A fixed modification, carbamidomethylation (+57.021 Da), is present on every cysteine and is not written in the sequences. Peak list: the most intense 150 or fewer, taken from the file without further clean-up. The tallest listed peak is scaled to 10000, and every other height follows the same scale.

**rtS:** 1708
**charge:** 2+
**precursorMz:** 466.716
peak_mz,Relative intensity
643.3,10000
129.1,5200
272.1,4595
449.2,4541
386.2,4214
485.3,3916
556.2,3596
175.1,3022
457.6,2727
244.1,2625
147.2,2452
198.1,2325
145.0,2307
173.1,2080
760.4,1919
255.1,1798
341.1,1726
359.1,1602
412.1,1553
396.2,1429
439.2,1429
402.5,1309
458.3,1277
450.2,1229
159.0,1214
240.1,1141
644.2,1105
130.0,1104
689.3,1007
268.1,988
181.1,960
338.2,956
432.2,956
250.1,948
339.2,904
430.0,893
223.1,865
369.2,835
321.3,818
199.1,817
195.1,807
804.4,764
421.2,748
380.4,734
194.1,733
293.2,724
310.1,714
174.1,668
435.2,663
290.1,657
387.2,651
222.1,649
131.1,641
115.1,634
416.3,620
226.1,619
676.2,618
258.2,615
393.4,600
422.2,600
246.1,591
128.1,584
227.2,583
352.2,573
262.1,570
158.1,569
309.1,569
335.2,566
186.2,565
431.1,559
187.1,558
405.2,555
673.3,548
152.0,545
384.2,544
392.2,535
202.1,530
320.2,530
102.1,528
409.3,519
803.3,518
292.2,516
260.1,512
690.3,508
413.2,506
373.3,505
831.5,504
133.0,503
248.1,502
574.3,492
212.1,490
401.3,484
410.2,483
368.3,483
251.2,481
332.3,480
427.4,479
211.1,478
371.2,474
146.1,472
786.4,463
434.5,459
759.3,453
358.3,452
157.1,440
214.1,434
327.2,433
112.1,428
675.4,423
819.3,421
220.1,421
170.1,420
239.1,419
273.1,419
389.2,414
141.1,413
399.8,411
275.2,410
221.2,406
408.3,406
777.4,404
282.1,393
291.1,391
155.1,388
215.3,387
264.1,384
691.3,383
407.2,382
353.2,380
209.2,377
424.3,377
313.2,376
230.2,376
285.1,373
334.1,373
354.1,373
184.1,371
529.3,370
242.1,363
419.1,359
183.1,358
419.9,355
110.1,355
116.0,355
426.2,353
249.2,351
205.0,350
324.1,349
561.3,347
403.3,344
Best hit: ECSAVNPR
Confidence in the match: 0.99
Chemical formula: C36H61N13O14S | Theoretical neutral mass: 931.4182 Da | Intensity explained: 29% | Cleavages seen: 7 of 7
Peak assignments:
175.1,y1
272.1,y2
386.2,y3
485.3,y4
556.2,y5
643.3,y6
803.3,y7
290.1,b2
255.1,y2-NH3
369.2,y3-NH3
359.1,b3-H2O
430.0,b4-H2O
102.1,a1
457.6,precursor-H2O 2+
387.2,y3 iso1

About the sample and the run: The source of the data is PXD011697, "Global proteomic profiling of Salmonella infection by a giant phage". Sample from Salmonella phage SPN3US. The sample: material: cells; medium: M9CA medium with glucose. enzyme=trypsin. Mass spectrometer used: Orbitrap Fusion Lumos. Fragment m/z values are accurate only to about 0.5.